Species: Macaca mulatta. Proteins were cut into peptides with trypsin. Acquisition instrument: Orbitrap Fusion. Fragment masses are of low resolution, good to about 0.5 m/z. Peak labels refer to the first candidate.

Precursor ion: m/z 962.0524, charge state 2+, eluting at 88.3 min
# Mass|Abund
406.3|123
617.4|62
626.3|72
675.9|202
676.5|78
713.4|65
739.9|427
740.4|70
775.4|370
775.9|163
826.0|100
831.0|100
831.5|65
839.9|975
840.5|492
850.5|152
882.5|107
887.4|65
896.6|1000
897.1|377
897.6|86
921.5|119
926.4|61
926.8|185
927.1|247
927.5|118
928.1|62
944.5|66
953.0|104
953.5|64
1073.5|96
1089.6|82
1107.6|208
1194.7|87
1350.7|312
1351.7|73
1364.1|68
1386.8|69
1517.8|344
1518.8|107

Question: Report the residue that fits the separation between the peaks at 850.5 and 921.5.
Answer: The gap is 71.0, which matches alanine (A), residue mass 71.0.

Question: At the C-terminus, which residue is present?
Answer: The residue is leucine or isoleucine (L/I).

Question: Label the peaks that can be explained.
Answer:
y11: 1073.5
y15: 1517.8
b1 +(+304.21)-T: 406.3
b4 +PPL: 713.4
b5 +H: 850.5
b6 +A: 921.5
b8 +SV: 1107.6
b9 +S: 1194.7
b10^2+ +G: 626.3
b11 +V: 1350.7
b11^2+: 675.9
b12^2+ +Q: 739.9
b13^2+ +A: 775.4
b14^2+ +E: 839.9
b15^2+ +L: 896.6
b8-H2O: 1089.6
b10-H2O^2+: 617.4
b14-H2O^2+: 831.0
precursor-H2O^2+: 953.0
b11 isotope: 1351.7
y15 isotope: 1518.8

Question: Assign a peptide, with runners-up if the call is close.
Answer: (+304.21)-TPPLHASVSGVQAELL - confident

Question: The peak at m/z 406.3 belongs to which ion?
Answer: It is b1 at m/z 406.3: the first residue (T), charge 1+.

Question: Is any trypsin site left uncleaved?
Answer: No.